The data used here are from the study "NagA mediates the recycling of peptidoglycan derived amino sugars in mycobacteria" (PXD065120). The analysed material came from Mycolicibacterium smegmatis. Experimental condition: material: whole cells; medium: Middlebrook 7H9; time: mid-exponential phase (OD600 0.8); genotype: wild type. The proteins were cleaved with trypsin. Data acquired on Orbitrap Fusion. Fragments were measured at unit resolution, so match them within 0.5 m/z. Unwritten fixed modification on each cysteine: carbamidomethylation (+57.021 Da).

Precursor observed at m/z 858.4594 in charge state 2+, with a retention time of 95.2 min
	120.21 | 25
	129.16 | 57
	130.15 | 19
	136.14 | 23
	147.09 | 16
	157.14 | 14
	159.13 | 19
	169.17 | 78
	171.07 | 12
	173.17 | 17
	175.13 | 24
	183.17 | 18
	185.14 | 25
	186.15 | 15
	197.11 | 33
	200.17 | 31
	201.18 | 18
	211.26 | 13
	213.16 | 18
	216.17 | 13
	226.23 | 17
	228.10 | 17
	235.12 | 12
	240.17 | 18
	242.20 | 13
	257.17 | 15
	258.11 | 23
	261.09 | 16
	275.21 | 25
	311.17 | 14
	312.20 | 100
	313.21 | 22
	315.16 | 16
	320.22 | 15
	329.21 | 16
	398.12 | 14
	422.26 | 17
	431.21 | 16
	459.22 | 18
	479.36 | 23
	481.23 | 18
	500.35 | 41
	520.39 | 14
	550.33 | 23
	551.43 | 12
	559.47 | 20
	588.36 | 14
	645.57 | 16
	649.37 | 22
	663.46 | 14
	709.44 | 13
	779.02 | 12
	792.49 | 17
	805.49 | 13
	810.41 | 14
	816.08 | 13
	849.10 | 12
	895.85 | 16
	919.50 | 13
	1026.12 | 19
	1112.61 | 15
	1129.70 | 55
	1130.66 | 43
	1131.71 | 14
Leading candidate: GAPVDFPLNGVVAGFQK
Estimated probability: 0.99
Molecular formula: C80H122N20O22 | Theoretical neutral mass: 1714.9043 Da
Interpreted peaks:
- 120.21: imm F
- 129.16: b2+ or y1-H2O+
- 147.09: y1+
- 226.23: b3+
- 257.17: y2-H2O+
- 275.21: y2+
- 422.26: y3+ or b5-H2O+
- 479.36: y4+
- 550.33: y5+
- 649.37: y6+
- 805.49: y8+
- 919.50: y9+
- 1112.61: y11-NH3+
- 1129.70: y11+
- 1130.66: y11+ isotope